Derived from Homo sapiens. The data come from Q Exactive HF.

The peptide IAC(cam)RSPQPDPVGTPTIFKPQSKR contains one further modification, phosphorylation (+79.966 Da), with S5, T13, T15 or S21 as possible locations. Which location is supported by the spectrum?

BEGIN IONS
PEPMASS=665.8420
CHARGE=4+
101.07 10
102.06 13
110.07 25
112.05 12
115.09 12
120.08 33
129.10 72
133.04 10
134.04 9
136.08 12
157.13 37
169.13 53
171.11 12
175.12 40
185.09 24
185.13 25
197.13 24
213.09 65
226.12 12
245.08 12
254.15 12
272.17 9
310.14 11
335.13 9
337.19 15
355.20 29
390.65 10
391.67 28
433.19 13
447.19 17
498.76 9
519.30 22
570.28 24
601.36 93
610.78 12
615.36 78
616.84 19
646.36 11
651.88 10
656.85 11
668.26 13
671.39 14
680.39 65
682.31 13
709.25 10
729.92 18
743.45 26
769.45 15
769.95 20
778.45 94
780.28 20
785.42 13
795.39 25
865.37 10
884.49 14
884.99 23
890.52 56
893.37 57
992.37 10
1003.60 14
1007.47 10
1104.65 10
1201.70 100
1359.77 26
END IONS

The peptide is IAC(cam)RS(ph)PQPDPVGTPTIFKPQSKR; the site is S5. Putting the modification on S5 matches y12²⁺ at 680.39, y14²⁺ at 778.45 and b7 at 893.37; putting it on T13 does not. S5, not T15, is consistent with y10²⁺ at 601.36, y14²⁺ at 778.45 and y10 at 1201.70. Compatible with y10²⁺ at 601.36, y14²⁺ at 778.45 and y10 at 1201.70: S5. Not compatible: S21.

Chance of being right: 0.99
Explained peaks:
101.07 Q immonium
120.08 F immonium
133.04 C(cam) immonium
157.13 a2
169.13 int. PV-CO
175.12 y1
185.09 int. PD-CO
185.13 b2
197.13 int. PV
213.09 int. PD
226.12 int. PQ
254.15 int. PVG
310.14 int. PDP
355.20 int. PVGT
447.19 b7²⁺
519.30 y14³⁺
570.28 b5-H3PO4
601.36 y10²⁺
615.36 y5
651.88 y11²⁺
668.26 b5
671.39 y12-H2O²⁺
680.39 y12²⁺
729.92 y13²⁺
743.45 y6
769.45 y14-H2O²⁺
769.95 y14-NH3²⁺
778.45 y14²⁺
795.39 b7-H3PO4
865.37 a7
884.49 y16²⁺
884.99 y16²⁺ M+1
890.52 y7
893.37 b7
1003.60 y8
1007.47 b9-H3PO4
1104.65 y9
1201.70 y10
1359.77 y12